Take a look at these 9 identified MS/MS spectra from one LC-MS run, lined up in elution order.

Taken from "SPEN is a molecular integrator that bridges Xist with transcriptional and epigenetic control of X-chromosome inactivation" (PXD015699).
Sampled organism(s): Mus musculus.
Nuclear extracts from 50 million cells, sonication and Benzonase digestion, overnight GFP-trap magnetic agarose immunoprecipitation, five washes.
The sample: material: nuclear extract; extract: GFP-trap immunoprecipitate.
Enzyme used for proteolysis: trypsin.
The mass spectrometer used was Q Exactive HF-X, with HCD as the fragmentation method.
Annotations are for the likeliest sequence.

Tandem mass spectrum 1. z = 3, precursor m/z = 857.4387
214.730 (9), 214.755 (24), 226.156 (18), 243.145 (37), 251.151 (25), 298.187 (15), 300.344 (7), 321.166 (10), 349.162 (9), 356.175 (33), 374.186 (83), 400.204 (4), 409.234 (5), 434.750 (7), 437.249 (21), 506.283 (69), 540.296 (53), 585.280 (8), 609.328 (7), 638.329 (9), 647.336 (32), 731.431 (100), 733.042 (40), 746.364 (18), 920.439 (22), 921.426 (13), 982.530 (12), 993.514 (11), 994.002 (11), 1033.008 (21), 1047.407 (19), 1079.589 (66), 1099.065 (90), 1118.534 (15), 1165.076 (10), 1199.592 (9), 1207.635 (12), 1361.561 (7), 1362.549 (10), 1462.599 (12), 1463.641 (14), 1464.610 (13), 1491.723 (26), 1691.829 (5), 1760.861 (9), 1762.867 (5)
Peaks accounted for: y3 at 409.23; y4 at 506.28; y6 at 731.43; y7(2+) at 434.75; y9 at 982.53; y10 at 1079.59; y10(2+) at 540.30; y12 at 1207.64; y19 at 1760.86; y21(2+) at 993.51; y24(2+) at 1099.07; b3 at 243.15; b4 at 374.19; b7 at 585.28; b18 at 1491.72; b18(2+) at 746.36; b22(2+) at 920.44; b24(2+) at 1033.01; b4-18 at 356.18; PK internal at 226.16; PGGH internal at 349.16; PGGPK internal at 437.25
Best hit: GGKMPGGPKPGGGPGMGAPGGHPKPPHR
Confidence in the match: fairly confident, 90%
Calculated monoisotopic mass: 2569.2907 Da; Mass error: +1.4 ppm; Source protein: Splicing factor, proline- and glutamine-rich (Sfpq, Q8VIJ6); Taxon: Mus musculus; Precursor neutral mass: 2569.294 Da

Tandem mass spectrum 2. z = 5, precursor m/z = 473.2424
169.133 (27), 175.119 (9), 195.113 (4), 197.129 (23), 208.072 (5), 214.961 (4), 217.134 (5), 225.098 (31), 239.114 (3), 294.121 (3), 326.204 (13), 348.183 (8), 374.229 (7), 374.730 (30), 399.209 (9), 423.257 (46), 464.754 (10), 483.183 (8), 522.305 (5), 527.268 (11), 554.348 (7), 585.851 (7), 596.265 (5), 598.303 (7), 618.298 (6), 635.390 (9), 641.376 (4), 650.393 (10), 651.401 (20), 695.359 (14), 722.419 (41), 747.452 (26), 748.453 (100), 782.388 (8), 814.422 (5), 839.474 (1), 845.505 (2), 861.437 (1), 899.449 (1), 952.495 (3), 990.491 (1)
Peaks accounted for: y1 at 175.12; y3 at 399.21; y4 at 527.27; y5 at 598.30; y6 at 695.36; y6(2+) at 348.18; y7 at 782.39; y9 at 952.50; y15-18(2+) at 814.42
Best hit: SAEATKESSKFPFGISPAQSHR
Confidence in the match: fairly confident, 90%
Calculated monoisotopic mass: 2361.1713 Da; Mass error: +1.8 ppm; Source protein: AT-rich interactive domain-containing protein 1A (Arid1a, A2BH40); Taxon: Mus musculus; Precursor neutral mass: 2361.176 Da

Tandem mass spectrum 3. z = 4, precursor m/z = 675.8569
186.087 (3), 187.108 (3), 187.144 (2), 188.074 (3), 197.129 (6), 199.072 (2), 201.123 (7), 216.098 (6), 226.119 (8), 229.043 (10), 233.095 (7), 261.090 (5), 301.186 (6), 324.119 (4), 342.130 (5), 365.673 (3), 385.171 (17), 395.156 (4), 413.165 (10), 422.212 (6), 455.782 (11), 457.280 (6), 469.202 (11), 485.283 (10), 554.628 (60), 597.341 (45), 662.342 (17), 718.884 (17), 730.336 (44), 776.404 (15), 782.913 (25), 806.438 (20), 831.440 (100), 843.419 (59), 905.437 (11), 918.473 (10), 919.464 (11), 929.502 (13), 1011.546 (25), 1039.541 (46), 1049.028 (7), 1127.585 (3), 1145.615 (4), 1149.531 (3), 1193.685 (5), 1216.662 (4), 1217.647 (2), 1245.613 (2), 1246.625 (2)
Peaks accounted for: y8(2+) at 455.78; y11 at 1193.69; y11(2+) at 597.34; y14(2+) at 718.88; y16(2+) at 782.91; y17(2+) at 831.44; y17(3+) at 554.63; y19(2+) at 929.50; b6 at 730.34; b6(2+) at 365.67; b7 at 843.42; b7(2+) at 422.21; b9 at 1039.54; a9 at 1011.55; GAG internal at 186.09; PV internal at 197.13; LS internal at 201.12; PGA internal at 226.12; PGAGAD internal at 469.20
Best hit: RESEVELPVPGAGADGPEPGLSKRPR
Confidence in the match: fairly confident, 90%
Calculated monoisotopic mass: 2699.3991 Da; Mass error: -0.2 ppm; Source protein: RNA binding protein fox-1 homolog 2 (Rbfox2, Q8BP71); Taxon: Mus musculus; Precursor neutral mass: 2699.398 Da

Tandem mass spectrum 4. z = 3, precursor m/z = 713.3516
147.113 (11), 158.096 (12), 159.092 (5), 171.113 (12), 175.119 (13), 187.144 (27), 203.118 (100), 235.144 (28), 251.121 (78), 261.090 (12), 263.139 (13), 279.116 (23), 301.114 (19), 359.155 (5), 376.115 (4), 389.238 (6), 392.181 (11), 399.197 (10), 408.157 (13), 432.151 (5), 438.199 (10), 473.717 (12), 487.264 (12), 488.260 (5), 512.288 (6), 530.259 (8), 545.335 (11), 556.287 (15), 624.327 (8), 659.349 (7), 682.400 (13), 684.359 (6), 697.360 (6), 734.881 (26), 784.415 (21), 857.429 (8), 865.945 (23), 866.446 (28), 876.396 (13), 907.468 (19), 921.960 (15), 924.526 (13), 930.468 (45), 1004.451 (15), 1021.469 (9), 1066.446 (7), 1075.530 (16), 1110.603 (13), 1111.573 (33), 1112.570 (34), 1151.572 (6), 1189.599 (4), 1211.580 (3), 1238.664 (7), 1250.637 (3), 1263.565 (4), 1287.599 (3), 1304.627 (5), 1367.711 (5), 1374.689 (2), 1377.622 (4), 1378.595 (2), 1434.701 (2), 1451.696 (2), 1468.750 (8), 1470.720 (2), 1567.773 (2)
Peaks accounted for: y1 at 147.11; y3 at 389.24; y4 at 545.34; y5 at 682.40; y7 at 924.53; y8 at 1110.60; y9 at 1238.66; y10 at 1367.71; y10(2+) at 684.36; y11 at 1468.75; y11(2+) at 734.88; y12(2+) at 784.42; y13(2+) at 865.95; y14(2+) at 930.47; b2 at 279.12; b3 at 408.16; y13-17(2+) at 857.43; y14-17(2+) at 921.96; a2 at 251.12; TEQ internal at 359.16; EYV internal at 392.18; immonium W at 159.09; y13(2+) M+1 at 866.45
Best hit: FMEYVTEQWELHRLEK
Confidence in the match: confident, 99%
Calculated monoisotopic mass: 2137.0303 Da; Mass error: +1.3 ppm; Source protein: Protein regulator of cytokinesis 1 (Prc1, Q99K43); Taxon: Mus musculus; Precursor neutral mass: 2137.033 Da

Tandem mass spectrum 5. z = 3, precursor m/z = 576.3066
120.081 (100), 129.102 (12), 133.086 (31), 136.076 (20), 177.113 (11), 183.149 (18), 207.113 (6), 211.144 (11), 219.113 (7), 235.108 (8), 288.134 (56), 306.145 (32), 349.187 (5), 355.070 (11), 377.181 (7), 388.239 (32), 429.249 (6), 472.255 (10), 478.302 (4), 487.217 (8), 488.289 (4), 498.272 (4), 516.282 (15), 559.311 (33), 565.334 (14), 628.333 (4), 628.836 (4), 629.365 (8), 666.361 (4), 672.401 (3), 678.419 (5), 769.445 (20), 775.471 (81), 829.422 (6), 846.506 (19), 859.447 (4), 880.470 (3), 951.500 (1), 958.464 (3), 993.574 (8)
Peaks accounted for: y5 at 559.31; y6 at 672.40; y7 at 769.45; y11(2+) at 628.33; b5 at 472.26; b7 at 666.36; b8 at 829.42; b9 at 958.46; y1-18 at 129.10; y8-18 at 880.47; PPYE internal at 487.22; immonium F at 120.08; immonium Y at 136.08; y11(2+) M+1 at 628.84
Best hit: GPVFAPPYEPLPESVK
Confidence in the match: fairly confident, 90%
Calculated monoisotopic mass: 1725.8978 Da; Mass error: +0.1 ppm; Source protein: DNA topoisomerase 1 (Top1, Q04750); Taxon: Mus musculus; Precursor neutral mass: 1725.898 Da
Probable co-eluting peptide: ASFAPISFAIK (2+), giving b3 at 306.15; b4 at 377.18; y4 at 478.30; y5 at 565.33; y6 at 678.42; y7 at 775.47; y8 at 846.51; y9 at 993.57

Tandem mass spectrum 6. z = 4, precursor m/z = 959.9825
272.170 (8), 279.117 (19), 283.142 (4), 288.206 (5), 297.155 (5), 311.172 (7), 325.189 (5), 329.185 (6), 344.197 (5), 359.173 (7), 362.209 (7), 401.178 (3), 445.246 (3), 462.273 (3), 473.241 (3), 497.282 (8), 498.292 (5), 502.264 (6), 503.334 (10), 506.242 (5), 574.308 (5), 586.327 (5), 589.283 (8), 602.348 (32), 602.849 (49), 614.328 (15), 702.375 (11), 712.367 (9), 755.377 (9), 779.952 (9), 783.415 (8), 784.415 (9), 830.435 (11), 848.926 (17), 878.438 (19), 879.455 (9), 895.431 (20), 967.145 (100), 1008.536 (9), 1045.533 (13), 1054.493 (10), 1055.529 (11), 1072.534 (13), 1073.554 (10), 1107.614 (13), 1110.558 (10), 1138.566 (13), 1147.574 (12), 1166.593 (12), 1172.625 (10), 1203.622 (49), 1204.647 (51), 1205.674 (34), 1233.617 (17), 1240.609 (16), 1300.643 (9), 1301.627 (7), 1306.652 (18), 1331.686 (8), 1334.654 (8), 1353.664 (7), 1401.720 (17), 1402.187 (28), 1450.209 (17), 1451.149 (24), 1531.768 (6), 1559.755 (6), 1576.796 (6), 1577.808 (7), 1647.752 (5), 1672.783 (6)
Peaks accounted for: y2 at 288.21; y4 at 503.33; y10 at 1203.62; y11 at 1331.69; y13 at 1531.77; y14(2+) at 830.44; y17(2+) at 1008.54; y19(2+) at 1138.57; y24(2+) at 1401.72; y25(2+) at 1450.21; y25(3+) at 967.15; b2 at 279.12; b4 at 506.24; b5-18 at 589.28; b6-18 at 702.38; PNI internal at 325.19; TIF-18 internal at 344.20; MVQ internal at 359.17; TIF internal at 362.21
Best hit: FMVQTIFAPPNISDMEAVWKEAKPDELMDSKLR
Confidence in the match: fairly confident, 90%
Calculated monoisotopic mass: 3835.8987 Da; Mass error: +0.6 ppm; Source protein: Vesicle-associated membrane protein-associated protein A (Vapa, Q9WV55); Taxon: Mus musculus; Precursor neutral mass: 3835.901 Da

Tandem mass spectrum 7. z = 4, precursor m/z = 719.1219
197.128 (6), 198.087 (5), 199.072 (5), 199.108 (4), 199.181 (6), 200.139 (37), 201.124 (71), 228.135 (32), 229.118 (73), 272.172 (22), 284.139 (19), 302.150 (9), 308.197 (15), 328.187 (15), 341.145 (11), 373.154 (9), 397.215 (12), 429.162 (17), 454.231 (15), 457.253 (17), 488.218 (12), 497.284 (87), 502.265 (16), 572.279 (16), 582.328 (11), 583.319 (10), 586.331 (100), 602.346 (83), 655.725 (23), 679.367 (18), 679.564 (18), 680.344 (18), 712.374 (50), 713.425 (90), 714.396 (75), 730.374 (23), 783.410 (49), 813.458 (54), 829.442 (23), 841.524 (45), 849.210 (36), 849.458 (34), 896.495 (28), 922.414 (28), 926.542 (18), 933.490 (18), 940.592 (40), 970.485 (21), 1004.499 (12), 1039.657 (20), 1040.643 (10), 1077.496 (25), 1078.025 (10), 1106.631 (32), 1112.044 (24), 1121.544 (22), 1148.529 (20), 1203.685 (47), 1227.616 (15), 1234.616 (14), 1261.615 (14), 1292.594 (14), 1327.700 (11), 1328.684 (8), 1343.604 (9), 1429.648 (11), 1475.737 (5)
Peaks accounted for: y2 at 272.17; y4 at 497.28; y6 at 712.37; y7 at 783.41; y8 at 896.50; y10 at 1106.63; y11 at 1203.69; y11(2+) at 602.35; b2 at 229.12; b3 at 328.19; b7 at 730.37; b8 at 829.44; a2 at 201.12; PPL internal at 308.20; MPSG internal at 373.15; PGTFV internal at 502.27
Best hit: VEVPGTFVGPPSMPSGMPPLLASQPQPR
Confidence in the match: fairly confident, 90%
Calculated monoisotopic mass: 2872.4616 Da; Mass error: -1.1 ppm; Source protein: Sal-like protein 4 (Sall4, Q8BX22); Taxon: Mus musculus; Precursor neutral mass: 2872.458 Da

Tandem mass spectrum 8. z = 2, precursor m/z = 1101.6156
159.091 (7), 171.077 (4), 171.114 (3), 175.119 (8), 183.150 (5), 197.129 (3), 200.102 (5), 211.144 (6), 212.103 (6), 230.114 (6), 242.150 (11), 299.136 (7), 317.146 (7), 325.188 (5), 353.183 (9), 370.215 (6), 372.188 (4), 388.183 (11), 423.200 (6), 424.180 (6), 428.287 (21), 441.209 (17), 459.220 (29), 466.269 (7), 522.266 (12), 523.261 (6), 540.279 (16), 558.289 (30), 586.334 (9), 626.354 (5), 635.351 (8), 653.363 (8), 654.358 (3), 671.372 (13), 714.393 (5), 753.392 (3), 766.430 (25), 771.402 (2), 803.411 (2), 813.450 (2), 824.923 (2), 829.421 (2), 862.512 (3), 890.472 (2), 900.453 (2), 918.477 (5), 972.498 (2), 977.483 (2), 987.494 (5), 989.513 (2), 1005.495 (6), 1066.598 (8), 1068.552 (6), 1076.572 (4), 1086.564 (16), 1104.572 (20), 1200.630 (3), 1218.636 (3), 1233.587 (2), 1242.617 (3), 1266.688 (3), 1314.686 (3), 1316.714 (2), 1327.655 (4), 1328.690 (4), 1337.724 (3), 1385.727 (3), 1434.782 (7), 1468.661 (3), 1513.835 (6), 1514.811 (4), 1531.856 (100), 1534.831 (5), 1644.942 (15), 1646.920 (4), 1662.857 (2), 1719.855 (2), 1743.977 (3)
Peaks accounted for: y4 at 428.29; y8 at 862.51; y10 at 1066.60; y14 at 1434.78; y15 at 1531.86; y15(2+) at 766.43; y16 at 1644.94; b3 at 317.15; b4 at 388.18; b5 at 459.22; b6 at 558.29; b7 at 671.37; y15-18 at 1513.84; y15-17 at 1514.81; b2-18 at 171.08; b3-18 at 299.14; b5-18 at 441.21; b6-18 at 540.28; b7-18 at 653.36; AV internal at 171.11; LP-28 internal at 183.15; VP internal at 197.13; QA internal at 200.10; LP internal at 211.14; TQ-18 internal at 212.10; TQ internal at 230.11; AAV internal at 242.15; PPAS internal at 353.18; TQAA internal at 372.19; PPASI internal at 466.27
Best hit: STQAAVLPPASIGFTFSVPLAK
Confidence in the match: confident, 99%
Calculated monoisotopic mass: 2201.2096 Da; Mass error: +3.2 ppm; Source protein: Nuclear pore complex protein Nup153 (Nup153, E9Q3G8); Taxon: Mus musculus; Precursor neutral mass: 2201.217 Da

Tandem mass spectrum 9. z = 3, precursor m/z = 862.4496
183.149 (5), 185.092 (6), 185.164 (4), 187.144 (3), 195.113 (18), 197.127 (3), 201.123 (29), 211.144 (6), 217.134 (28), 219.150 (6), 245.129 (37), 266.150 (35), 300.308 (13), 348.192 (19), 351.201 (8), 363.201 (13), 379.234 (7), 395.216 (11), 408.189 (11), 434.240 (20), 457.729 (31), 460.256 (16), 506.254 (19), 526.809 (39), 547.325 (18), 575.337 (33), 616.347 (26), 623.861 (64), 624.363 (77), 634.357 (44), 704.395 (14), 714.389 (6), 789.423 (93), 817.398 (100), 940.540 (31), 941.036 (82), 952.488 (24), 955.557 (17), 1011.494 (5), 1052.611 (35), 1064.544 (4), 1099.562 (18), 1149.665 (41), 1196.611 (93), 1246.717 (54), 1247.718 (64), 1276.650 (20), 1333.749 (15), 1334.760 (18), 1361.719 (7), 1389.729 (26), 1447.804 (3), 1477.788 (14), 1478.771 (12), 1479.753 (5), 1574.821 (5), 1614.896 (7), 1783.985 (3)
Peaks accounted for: y7 at 789.42; y7(2+) at 395.22; y8 at 952.49; y9 at 1099.56; y10 at 1196.61; y13 at 1477.79; y14 at 1574.82; b7 at 817.40; b8(2+) at 457.73; b9 at 1011.49; b9(2+) at 506.25; b12 at 1276.65; b13 at 1389.73; PPA internal at 266.15; PPPA internal at 363.20; PPAL internal at 379.23; PFY internal at 408.19; PPPPA internal at 460.26
Best hit: [Gln->pyro-Glu]-QNHPLPFPPPPALPFYPASVYPR
Confidence in the match: fairly confident, 90%
Calculated monoisotopic mass: 2584.3267 Da; Mass error: +0.1 ppm; Source protein: Constitutive coactivator of PPAR-gamma-like protein 1 (FAM120A, Q6A0A9); Taxon: Mus musculus; Precursor neutral mass: 2584.327 Da